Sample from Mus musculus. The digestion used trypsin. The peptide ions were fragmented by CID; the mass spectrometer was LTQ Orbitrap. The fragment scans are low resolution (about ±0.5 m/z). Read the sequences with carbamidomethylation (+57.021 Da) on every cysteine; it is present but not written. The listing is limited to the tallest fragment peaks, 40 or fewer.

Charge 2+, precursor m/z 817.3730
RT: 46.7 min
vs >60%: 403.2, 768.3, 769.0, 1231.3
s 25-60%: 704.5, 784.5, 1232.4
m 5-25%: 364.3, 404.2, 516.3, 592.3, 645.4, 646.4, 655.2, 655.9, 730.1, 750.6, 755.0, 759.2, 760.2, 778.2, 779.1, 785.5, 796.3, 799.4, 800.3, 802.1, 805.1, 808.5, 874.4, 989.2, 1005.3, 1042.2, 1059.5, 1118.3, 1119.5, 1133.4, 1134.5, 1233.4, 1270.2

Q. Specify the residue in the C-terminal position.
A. Residue: arginine (R).

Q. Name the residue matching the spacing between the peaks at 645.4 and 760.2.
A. The step is 114.8; aspartate (D) has residue mass 115.0 and matches it.

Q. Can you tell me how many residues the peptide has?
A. 13 residues in total.

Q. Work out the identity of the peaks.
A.
  403.2 y3 +PMR
  516.3 y4 +I
  645.4 y5 +E
  760.2 y6 +D
  1042.2 y8 +S[+79.9663]D
  1270.2 y10 +LD
  704.5 y11 2+ +H
  364.3 b3 +LLH
  592.3 b5 +LD
  759.2 b6 +S[+79.9663]
  874.4 b7 +D
  989.2 b8 +D
  1118.3 b9 +E
  1231.3 b10 +I
  730.1 b12 2+ +PM
  1059.5 y9-H3PO4
  655.2 y11-H3PO4 2+
  1133.4 b10-H3PO4
  768.3 p-H3PO4 2+
  808.5 p-H2O 2+
  404.2 y3 isotope
  1119.5 b9 isotope
  1134.5 b10-H3PO4 isotope
  1232.4 b10 isotope

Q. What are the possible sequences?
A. LLHLDS[+79.9663]DDEIPMR, 0.90

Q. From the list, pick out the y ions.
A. y3, y4, y5, y6, y8, y10 and y11.

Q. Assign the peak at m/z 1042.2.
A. m/z 1042.2 = y8; the last 8 residues (SDDEIPMR), charge 1+.